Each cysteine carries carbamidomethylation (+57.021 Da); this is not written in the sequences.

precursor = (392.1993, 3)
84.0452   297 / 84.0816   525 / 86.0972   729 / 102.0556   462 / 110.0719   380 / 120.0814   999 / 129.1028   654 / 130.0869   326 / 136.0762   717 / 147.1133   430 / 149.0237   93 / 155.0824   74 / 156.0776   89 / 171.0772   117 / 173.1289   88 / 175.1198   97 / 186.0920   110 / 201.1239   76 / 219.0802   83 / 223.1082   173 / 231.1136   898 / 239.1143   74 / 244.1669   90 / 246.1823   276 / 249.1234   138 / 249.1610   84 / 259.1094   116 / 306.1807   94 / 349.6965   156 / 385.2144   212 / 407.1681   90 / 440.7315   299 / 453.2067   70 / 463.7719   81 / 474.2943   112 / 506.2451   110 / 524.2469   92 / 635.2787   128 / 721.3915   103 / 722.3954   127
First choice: EFEASHVEVK, firm, 99%
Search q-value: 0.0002
Protein match: BolA-like protein 2 (NEMVEDRAFT_v1g237640, A7T105)
Observed mass: 1173.576 Da
Order not shown by the fragments: E1-E3, V7-E8
Peaks accounted for: 84.0452: E-H2O immonium | 84.0816: K-NH3 immonium | 102.0556: a_1 | 110.0719: H immonium | 120.0814: F immonium | 129.1028: y_1-H2O | 130.0869: y_1-NH3 | 147.1133: y_1 | 246.1823: y_2 | 249.1234: a_2 | 259.1094: b_2-H2O | 306.1807: y_5++ | 349.6965: y_6++ | 385.2144: y_7++ | 440.7315: y_8-H2O++ | 474.2943: y_4

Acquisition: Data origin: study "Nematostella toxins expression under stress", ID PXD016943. organism=Nematostella vectensis. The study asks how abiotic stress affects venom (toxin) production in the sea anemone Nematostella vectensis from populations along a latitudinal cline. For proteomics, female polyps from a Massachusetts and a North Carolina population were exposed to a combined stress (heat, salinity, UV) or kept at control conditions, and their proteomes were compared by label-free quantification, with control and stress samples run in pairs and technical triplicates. Experimental condition: material: whole polyps (3 females pooled); strain: North Carolina population; treatment: control (20 °C, normal conditions). The proteins were cleaved with trypsin. Fragmentation: HCD; instrument: Q Exactive.